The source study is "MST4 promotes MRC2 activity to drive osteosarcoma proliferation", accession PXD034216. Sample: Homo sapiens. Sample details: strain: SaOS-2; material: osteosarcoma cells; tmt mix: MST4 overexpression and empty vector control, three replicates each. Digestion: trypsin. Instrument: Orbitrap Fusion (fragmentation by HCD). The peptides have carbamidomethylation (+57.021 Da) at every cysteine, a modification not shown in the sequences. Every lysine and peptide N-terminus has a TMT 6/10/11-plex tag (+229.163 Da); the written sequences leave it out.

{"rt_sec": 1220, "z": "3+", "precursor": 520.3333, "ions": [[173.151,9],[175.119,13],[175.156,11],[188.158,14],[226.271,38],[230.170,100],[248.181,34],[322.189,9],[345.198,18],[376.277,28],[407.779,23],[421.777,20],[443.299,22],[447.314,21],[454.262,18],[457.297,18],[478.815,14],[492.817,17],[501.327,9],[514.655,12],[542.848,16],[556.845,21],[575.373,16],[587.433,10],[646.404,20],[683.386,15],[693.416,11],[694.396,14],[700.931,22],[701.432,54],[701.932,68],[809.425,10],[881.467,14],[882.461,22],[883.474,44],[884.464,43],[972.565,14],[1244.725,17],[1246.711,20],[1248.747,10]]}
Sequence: KGPTAAQAK [firm]
Modifications: only the fixed ones
Elemental formula: C61[13C]12H126N15[15N]3O18
Error: -1.9 ppm
Bond coverage: 6 of 8
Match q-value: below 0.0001
From protein: Endothelial differentiation-related factor 1 (EDF1, O60869)
Residues whose order the peaks leave open: G2-T4
Fragment assignments: 230.17 whole tag, 376.28 y1, 447.31 y2, 556.85 b7^2, 421.78 b4^2, 646.40 y4, 457.30 b5^2, 492.82 b6^2, 575.37 y3, 972.57 y8, 514.66 parent-NH3^3, 587.43 b1